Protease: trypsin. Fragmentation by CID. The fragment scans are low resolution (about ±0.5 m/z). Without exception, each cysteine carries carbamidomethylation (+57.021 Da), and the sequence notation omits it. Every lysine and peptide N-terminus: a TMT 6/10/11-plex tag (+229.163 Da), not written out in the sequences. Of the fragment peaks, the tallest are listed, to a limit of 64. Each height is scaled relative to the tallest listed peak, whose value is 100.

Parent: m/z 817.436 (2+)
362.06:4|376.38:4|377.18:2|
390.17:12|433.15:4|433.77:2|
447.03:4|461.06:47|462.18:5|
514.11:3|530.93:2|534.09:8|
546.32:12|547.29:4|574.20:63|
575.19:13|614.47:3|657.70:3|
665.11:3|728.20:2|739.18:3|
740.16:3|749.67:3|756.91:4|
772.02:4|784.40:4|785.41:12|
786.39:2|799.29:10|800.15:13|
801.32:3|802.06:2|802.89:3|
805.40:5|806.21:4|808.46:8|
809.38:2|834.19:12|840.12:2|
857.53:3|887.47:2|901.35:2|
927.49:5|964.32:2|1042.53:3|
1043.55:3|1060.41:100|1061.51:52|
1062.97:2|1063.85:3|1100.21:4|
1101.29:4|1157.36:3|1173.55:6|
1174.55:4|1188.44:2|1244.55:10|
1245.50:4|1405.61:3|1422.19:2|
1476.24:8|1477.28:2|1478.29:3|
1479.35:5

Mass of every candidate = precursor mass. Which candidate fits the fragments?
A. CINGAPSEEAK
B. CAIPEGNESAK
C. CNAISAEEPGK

Best fit: B
Number of matched b and y ions: 4 for A, 14 for B and 5 for C.

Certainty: confident, 99%
Fragment assignments: 362.06 [a1] | 390.17 [b1] | 433.15 [a2] | 461.06 [b2] | 462.18 [b2 iso1] | 534.09 [y3] | 546.32 [a3] | 574.20 [b3] | 575.19 [b3 iso1] | 800.15 [b5] | 801.32 [b5 iso1] | 834.19 [y6] | 1060.41 [y8] | 1061.51 [y8 iso1] | 1173.55 [y9] | 1174.55 [y9 iso1] | 1244.55 [y10] | 1245.50 [y10 iso1]